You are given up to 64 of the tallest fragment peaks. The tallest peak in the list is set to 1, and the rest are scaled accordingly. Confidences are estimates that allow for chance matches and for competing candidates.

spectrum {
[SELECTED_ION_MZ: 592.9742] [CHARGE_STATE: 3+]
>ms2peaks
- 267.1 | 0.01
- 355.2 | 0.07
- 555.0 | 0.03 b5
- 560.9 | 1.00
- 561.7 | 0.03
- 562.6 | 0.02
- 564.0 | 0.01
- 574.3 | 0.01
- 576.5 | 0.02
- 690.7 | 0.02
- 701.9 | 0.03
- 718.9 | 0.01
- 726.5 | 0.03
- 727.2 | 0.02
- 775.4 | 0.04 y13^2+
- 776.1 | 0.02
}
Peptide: MPPTQAES(+79.97)VIKNIIR [very likely, 85%]; or MPPT(+79.97)QAESVIKNIIR [long shot, 5%]
The fragments leave the site open.
Modified residues: phosphorylation on S8
Formula: C74H130N21O25PS
Precursor error: +0.1 ppm
Explained intensity: 5%
Bonds covered: 2 of 14
Protein: Cilia- and flagella-associated protein 206 (Cfap206, Q6PE87)
Protein positions: 1-15
Stretches of unproven order: M1-P2, P3-Q5, A6-R15

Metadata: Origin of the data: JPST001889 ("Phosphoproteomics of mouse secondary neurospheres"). Sampled organism(s): Mus musculus. The enzyme used for digestion was trypsin. The instrument used was LTQ Orbitrap. Fragments were measured at unit resolution, so match them within 0.5 m/z.